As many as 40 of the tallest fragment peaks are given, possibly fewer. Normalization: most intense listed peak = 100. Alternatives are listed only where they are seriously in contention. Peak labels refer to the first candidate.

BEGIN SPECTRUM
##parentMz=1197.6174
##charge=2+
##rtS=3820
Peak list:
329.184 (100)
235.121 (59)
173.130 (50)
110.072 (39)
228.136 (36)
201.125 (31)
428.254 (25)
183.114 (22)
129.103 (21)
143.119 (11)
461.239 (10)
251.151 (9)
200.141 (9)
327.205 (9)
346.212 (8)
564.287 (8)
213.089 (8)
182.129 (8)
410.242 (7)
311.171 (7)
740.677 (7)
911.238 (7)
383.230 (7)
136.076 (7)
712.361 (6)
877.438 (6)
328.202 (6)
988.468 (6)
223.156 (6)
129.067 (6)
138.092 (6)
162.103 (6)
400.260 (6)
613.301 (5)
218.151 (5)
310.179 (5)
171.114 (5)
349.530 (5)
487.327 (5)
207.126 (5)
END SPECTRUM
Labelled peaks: 110.07 is Imm-H; 129.10 is y1-H2O+; 143.12 is int(AV-CO); 171.11 is int(AV); 173.13 is a2+; 183.11 is b2-H2O+; 200.14 is y2-H2O+; 201.13 is b2+; 207.13 is int(PH-CO); 218.15 is y2+; 223.16 is int(HI-CO); 228.14 is int(VQ); 235.12 is int(PH); 251.15 is int(HI); 311.17 is b3-H2O+; 327.21 is int(VQV); 328.20 is y3-H2O+; 329.18 is b3+; 346.21 is y3+; 400.26 is a4+; 410.24 is b4-H2O+; 428.25 is b4+; 461.24 is y4+; 877.44 is y7+; 988.47 is y8-H2O+
ID: TVQVVPHITDAVQEWVMN[Deamidated]QAK - 85%
Molecular formula: C106H168N28O33S
Precursor mass error: +6.4 ppm
Share of listed intensity explained: 84%
Backbone bonds with an ion: 7 of 20
Source protein: CTP synthase 2 (CTPS2, Q9NRF8)
Organism: Homo sapiens
Precursor neutral mass: 2393.220 Da
Order not fixed by the main ion series: T1-V2, V5-E14, W15-M17, A20-K21

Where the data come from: Origin (species): Homo sapiens. Protein digestion was performed with trypsin. Frag. method: HCD.